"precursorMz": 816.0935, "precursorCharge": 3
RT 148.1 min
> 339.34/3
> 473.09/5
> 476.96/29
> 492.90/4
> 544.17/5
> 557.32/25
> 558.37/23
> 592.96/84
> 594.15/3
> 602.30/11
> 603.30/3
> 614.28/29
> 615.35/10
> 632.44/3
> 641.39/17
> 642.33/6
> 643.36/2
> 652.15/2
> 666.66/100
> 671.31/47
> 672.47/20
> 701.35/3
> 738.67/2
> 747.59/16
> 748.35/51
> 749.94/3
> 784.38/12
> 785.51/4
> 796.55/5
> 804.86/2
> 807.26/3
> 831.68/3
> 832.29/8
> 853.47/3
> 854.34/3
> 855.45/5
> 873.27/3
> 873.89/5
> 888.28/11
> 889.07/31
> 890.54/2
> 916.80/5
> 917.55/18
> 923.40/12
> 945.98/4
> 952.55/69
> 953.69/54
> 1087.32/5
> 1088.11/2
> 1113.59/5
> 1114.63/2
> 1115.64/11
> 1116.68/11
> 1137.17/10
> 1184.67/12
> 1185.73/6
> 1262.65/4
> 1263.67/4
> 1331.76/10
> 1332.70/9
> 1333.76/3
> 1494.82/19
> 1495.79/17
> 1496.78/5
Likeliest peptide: (tmt)-VLAGAPDMEAFYPALGGPDAVR (very high)
Modified residues: a TMT 6/10/11-plex tag on the N-terminus
Formula: C108[13C]4H173N26[15N]O32S
Monoisotopic mass: 2445.2565 Da
Precursor mass error: +0.9 ppm
Matched intensity: 69%
Source protein: Actin-binding protein F (PAPYR_115, A0ABQ8UXR4)
Residues: 401-422
Protein's organism: Paratrimastix pyriformis
Measured neutral mass: 2445.259 Da
Order taken from the database: V1-A5, P6-D7, M8-E9, P18-R22
Labelled peaks: 666.66 b11²⁺; 592.96 b10²⁺; 952.55 y10; 748.35 b12²⁺; 671.31 y7; 476.96 y10²⁺; 614.28 y6; 557.32 y5; 672.47 y7+i; 1494.82 b12; 1495.79 b12+i; 641.39 b5; 1184.67 b10; 784.38 y8; 1115.64 y11; 888.28 b15²⁺; 615.35 y6+i; 1331.76 b11; 1332.70 b11+i; 642.33 b5+i; 1185.73 b10+i; 855.45 y9; 1113.59 b9; 796.55 b13²⁺; 1262.65 y12; 785.51 y8+i; 853.47 b7; 1114.63 b9+i

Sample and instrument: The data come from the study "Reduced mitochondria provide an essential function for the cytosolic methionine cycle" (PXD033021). Sample source (organism): Paratrimastix pyriformis. Conditions of this sample: material: cells; tmt channels: differential centrifugation subcellular fractions (LOPIT). The digesting enzyme was trypsin. Note that the data were acquired on Orbitrap Fusion with CID fragmentation. Low-resolution MS/MS; allow 0.5 m/z on fragment masses.